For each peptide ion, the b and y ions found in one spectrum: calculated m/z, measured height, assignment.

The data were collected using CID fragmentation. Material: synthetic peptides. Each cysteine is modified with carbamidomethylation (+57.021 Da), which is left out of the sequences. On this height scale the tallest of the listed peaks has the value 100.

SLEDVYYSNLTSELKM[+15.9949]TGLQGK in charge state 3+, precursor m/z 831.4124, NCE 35
974.988 | 100 y17++; 1146.557 | 46 y20++; 1082.036 | 29 y19++; 893.456 | 27 y16++; 1024.480 | 16 b18++; 1024.522 | 16 y18++; 811.925 | 14 y15++; 544.261 | 7 b5+; 768.409 | 7 y14++; 707.325 | 7 b6+;
445.193 | 5 b4+; 445.277 | 5 y4+; 750.381 | 4 y7+; 957.420 | 3 b8+; 870.388 | 3 b7+; 604.321 | 2 y11++; 330.166 | 2 b3+; 1145.051 | 2 b20++; 991.560 | 2 y9+; 603.346 | 2 y6+;
711.387 | 2 y13++; 878.476 | 1 y8+; 654.845 | 1 y12++; 945.445 | 1 b16++; 1071.463 | 1 b9+; 502.298 | 1 y5+; 995.969 | 1 b17++; 1173.562 | 1 b21++; 1207.635 | 1 y11+; 496.284 | 1 y9++;
332.193 | 1 y3+; 1285.595 | 1 b11+; 560.805 | 1 y10++; 302.177 | 1 y6++; 1184.547 | 1 b10+; 1203.099 | 1 y21++; 1308.683 | 1 y12+; 1120.603 | 1 y10+; 1372.627 | 1 b12+; 1421.767 | 1 y13+;
1501.669 | 1 b13+

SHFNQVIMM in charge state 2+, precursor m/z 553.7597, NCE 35
826.421 | 100 b7+; 479.234 | 61 b8++; 281.099 | 56 y2+; 957.461 | 32 b8+; 713.337 | 25 b6+; 413.714 | 19 b7++; 394.183 | 11 y3+; 614.268 | 5 b5+; 493.251 | 5 y4+; 510.244 | 3 y8++;
357.172 | 3 b6++; 486.210 | 1 b4+; 225.098 | 1 b2+; 621.310 | 1 y5+; 372.167 | 1 b3+; 735.353 | 1 y6+; 882.421 | 1 y7+

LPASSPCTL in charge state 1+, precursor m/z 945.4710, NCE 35
490.233 | 100 y4+; 832.387 | 32 y8+; 577.265 | 17 y5+; 814.376 | 16 b8+; 456.245 | 16 b5+; 713.329 | 9 b7+; 664.297 | 7 y6+; 393.180 | 6 y3+; 735.334 | 3 y7+; 369.213 | 2 b4+;
282.181 | 1 b3+; 553.298 | 1 b6+

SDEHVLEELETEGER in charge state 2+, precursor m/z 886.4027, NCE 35
1204.569 | 100 y10+; 568.236 | 47 b5+; 1091.485 | 46 y9+; 720.316 | 40 y6+; 720.852 | 40 y12++; 962.443 | 35 y8+; 1303.638 | 30 y11+; 785.373 | 27 y13++; 833.400 | 24 y7+; 681.320 | 23 b6+;
810.363 | 22 b7+; 469.168 | 18 b4+; 591.270 | 18 b10++; 591.273 | 18 y5+; 939.405 | 14 b8+; 1052.490 | 13 b9+; 1181.532 | 12 b10+; 361.183 | 8 y3+; 470.206 | 6 b8++; 490.226 | 5 y4+;
1411.622 | 5 b12+; 1597.686 | 4 b14+; 1282.580 | 3 b11+; 1440.697 | 2 y12+; 1468.644 | 1 b13+; 332.109 | 1 b3+; 706.315 | 1 b12++; 652.322 | 1 y11++; 546.246 | 1 y9++; 602.788 | 1 y10++;
304.162 | 1 y2+; 1569.739 | 1 y13+

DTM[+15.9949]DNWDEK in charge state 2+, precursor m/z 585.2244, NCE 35
577.262 | 100 y4+; 806.332 | 69 y6+; 477.187 | 55 y7++; 953.367 | 45 y7+; 391.182 | 32 y3+; 527.711 | 31 y8++; 276.155 | 22 y2+; 691.305 | 22 y5+; 894.293 | 20 b7+; 779.266 | 19 b6+;
1023.336 | 15 b8+; 479.144 | 11 b4+; 346.156 | 9 y5++; 364.117 | 8 b3+; 217.082 | 8 b2+; 593.187 | 7 b5+

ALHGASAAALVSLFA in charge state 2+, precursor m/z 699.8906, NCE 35
655.367 | 100 b14++; 962.542 | 30 b11+; 581.833 | 19 b13++; 863.473 | 14 b10+; 237.123 | 9 y2+; 1162.658 | 8 b13+; 437.239 | 8 y4+; 525.291 | 7 b12++; 649.392 | 7 y6+; 750.389 | 7 b9+;
481.775 | 6 b11++; 1049.574 | 6 b12+; 536.308 | 6 y5+; 537.278 | 5 b6+; 664.372 | 5 y14++; 679.352 | 5 b8+; 432.240 | 3 b10++; 608.315 | 3 b7+; 350.207 | 1 y3+; 450.246 | 1 b5+;
791.466 | 1 y8+; 720.429 | 1 y7+; 862.503 | 1 y9+; 322.187 | 1 b3+; 1077.594 | 1 y12+; 949.535 | 1 y10+; 375.698 | 1 b9++; 340.180 | 1 b8++; 1214.653 | 1 y13+; 1020.572 | 1 y11+;
379.209 | 1 b4+; 1327.737 | 1 y14+; 1309.726 | 1 b14+

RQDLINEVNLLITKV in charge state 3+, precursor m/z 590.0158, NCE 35
825.981 | 100 b14++; 761.933 | 81 b13++; 711.409 | 42 b12++; 654.867 | 26 b11++; 484.762 | 25 b8++; 571.843 | 19 y10++; 435.227 | 16 b7++; 598.325 | 12 b10++; 513.278 | 9 b4+; 541.783 | 9 b9++;
626.362 | 9 b5+; 573.397 | 8 y5+; 460.313 | 7 y4+; 869.448 | 6 b7+; 347.229 | 5 y3+; 800.524 | 5 y7+; 370.706 | 3 b6++; 246.181 | 3 y2+; 686.481 | 2 y6+; 740.405 | 2 b6+;
313.685 | 2 b5++; 968.516 | 2 b8+; 400.194 | 2 b3+; 400.766 | 2 y7++; 343.744 | 1 y6++; 899.592 | 1 y8+; 450.300 | 1 y8++; 1421.811 | 1 b12+; 1082.559 | 1 b9+; 257.143 | 1 b4++;
742.440 | 1 y13++; 1028.635 | 1 y9+; 285.167 | 1 b2+; 1308.727 | 1 b11+; 628.385 | 1 y11++; 806.469 | 1 y14++; 1195.643 | 1 b10+; 174.118 | 1 y3++; 1522.859 | 1 b13+; 287.202 | 1 y5++

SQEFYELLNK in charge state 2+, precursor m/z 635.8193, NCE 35
1055.541 | 100 y8+; 779.430 | 58 y6+; 926.498 | 58 y7+; 616.366 | 29 y5+; 216.098 | 28 b2+; 487.324 | 23 y4+; 345.140 | 22 b3+; 261.156 | 21 y2+; 374.240 | 19 y3+; 1010.483 | 19 b8+;
492.209 | 17 b4+; 897.399 | 13 b7+; 784.315 | 12 b6+; 655.272 | 9 b5+; 592.303 | 8 y9++; 1124.526 | 6 b9+; 390.219 | 2 y6++; 528.274 | 2 y8++

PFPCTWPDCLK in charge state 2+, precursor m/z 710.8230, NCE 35
588.762 | 100 y9++; 1176.518 | 35 y9+; 632.307 | 13 y5+; 818.387 | 7 y6+; 919.434 | 6 y7+; 245.128 | 6 b2+; 662.297 | 6 y10++; 460.221 | 6 y7++; 1274.533 | 6 b10+; 789.339 | 5 b6+;
540.236 | 5 y8++; 1001.419 | 4 b8+; 420.228 | 4 y3+; 603.260 | 3 b5+; 502.212 | 2 b4+; 1161.449 | 2 b9+; 535.254 | 2 y4+; 1079.465 | 1 y8+; 886.392 | 1 b7+; 316.657 | 1 y5++;
342.181 | 1 b3+; 1323.586 | 1 y10+; 260.197 | 1 y2+

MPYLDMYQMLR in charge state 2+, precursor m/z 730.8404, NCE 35
956.433 | 100 y7+; 665.320 | 72 y10++; 1069.517 | 48 y8+; 841.406 | 35 y6+; 1232.580 | 35 y9+; 392.164 | 35 b3+; 710.365 | 34 y5+; 547.302 | 21 y4+; 620.275 | 20 b5+; 616.794 | 13 y9++;
505.248 | 13 b4+; 1329.633 | 12 y10+; 419.243 | 10 y3+; 914.379 | 6 b7+; 1042.437 | 6 b8+; 1286.562 | 6 b10+; 751.315 | 5 b6+; 288.203 | 4 y2+; 1173.478 | 3 b9+; 478.720 | 3 y7++;
229.101 | 2 b2+; 535.262 | 1 y8++; 421.207 | 1 y6++; 355.686 | 1 y5++

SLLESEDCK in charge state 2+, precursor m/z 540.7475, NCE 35
880.372 | 100 y7+; 767.288 | 68 y6+; 638.245 | 57 y5+; 440.689 | 56 y7++; 201.123 | 28 b2+; 443.250 | 23 b4+; 314.207 | 19 b3+; 307.143 | 12 y2+; 774.352 | 10 b7+; 551.213 | 10 y4+;
422.170 | 9 y3+; 497.232 | 8 y8++; 934.382 | 5 b8+; 530.282 | 5 b5+; 659.325 | 5 b6+; 384.147 | 1 y6++; 276.110 | 1 y4++

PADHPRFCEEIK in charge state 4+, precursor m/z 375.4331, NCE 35
360.183 | 100 y8+++; 539.771 | 85 y8++; 413.845 | 85 b10+++; 620.264 | 33 b10++; 467.891 | 32 y11+++; 260.197 | 28 y2+; 211.095 | 22 b4++; 555.743 | 17 b9++; 421.183 | 14 b4+; 405.869 | 12 y9+++;
491.222 | 8 b8++; 491.245 | 8 y7++; 451.540 | 7 b11+++; 147.113 | 7 y1+; 169.097 | 7 b2+; 284.124 | 5 b3+; 444.212 | 4 y10+++; 327.817 | 4 b8+++; 327.832 | 4 y7+++; 225.450 | 3 b6+++;
411.206 | 3 b7++; 518.236 | 2 b5+; 518.282 | 2 y4+; 337.672 | 2 b6++; 389.239 | 2 y3+; 413.194 | 2 y6++; 608.301 | 1 y9++; 339.660 | 1 y5++; 821.405 | 1 b7+; 678.313 | 1 y5+;
274.473 | 1 b7+++; 825.381 | 1 y6+; 195.123 | 1 y3++; 701.333 | 1 y11++

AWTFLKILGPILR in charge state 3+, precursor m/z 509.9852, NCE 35
635.916 | 100 y11++; 555.361 | 59 y5+; 585.392 | 49 y10++; 401.287 | 43 y3+; 498.340 | 41 y4+; 258.124 | 27 b2+; 249.674 | 26 y4++; 487.297 | 25 b8++; 288.203 | 20 y2+; 619.324 | 18 b5+;
175.119 | 16 y1+; 359.171 | 15 b3+; 278.184 | 13 y5++; 668.445 | 10 y6+; 334.726 | 10 y6++; 860.503 | 8 b7+; 391.268 | 7 y7++; 511.858 | 7 y9++; 677.418 | 7 b12++; 455.316 | 7 y8++;
564.334 | 6 b10++; 430.755 | 6 b7++; 374.213 | 5 b6++; 781.529 | 5 y7+; 973.587 | 4 b8+; 1030.608 | 4 b9+; 747.419 | 3 b6+; 515.808 | 3 b9++; 201.147 | 3 y3++; 909.624 | 1 y8+;
1169.777 | 1 y10+; 1127.661 | 1 b10+